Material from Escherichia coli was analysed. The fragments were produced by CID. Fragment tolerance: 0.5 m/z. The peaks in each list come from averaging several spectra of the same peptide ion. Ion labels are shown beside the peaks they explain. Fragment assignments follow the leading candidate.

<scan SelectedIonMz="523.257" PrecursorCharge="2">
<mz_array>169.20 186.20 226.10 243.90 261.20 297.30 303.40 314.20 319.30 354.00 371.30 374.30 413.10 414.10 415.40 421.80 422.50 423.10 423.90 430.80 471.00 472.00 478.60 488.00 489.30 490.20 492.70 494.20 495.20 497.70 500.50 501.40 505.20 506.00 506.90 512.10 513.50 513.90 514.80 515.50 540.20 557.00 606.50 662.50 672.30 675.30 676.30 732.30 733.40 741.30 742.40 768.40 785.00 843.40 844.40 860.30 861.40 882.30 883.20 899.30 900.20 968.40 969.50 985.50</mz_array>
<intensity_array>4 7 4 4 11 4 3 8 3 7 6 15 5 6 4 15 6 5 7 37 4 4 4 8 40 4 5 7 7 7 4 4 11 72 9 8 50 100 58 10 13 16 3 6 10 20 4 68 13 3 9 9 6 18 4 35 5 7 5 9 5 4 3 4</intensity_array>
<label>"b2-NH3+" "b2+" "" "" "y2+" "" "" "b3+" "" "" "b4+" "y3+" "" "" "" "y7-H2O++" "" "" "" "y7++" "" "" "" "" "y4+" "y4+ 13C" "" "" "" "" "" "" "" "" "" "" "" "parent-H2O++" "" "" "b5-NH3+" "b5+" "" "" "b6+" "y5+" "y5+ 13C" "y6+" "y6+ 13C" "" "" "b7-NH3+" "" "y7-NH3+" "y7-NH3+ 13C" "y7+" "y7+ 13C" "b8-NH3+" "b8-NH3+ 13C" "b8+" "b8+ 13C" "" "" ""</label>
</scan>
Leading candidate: ANQGWDLNK
Confidence in the match: 99%
PTMs: none
Formula: C45H68N14O15
Monoisotopic mass: 1044.4989 Da
Cleavages seen: 7 of 8
From protein: D-galactose/methyl-galactoside binding periplasmic protein MglB (mglB, P0AEE5)
Position in protein: 152-160
Organism: Escherichia coli
Order not fixed by the main ion series: A1-N2